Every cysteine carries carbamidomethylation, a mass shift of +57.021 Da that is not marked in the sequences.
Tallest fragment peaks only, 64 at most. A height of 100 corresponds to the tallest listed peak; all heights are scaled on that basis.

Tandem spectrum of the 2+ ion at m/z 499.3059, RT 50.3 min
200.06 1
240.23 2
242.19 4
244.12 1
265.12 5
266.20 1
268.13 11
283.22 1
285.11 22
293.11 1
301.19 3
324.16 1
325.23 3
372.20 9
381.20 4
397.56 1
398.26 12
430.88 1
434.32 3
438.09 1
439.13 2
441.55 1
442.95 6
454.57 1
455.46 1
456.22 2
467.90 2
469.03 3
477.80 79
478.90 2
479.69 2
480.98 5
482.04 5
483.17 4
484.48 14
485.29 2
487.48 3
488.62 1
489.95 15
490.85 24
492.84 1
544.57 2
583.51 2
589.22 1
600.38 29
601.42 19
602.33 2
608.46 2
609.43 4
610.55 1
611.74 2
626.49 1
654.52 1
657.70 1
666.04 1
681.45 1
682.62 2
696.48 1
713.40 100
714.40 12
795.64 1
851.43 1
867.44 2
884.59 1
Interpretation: unidentified
Precursor neutral mass: 996.597 Da

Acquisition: Sample organism: Bacillus subtilis subsp. subtilis str. 168. The enzyme used for digestion was trypsin. Fragmentation technique: CID. The fragment scans are low resolution (about ±0.5 m/z).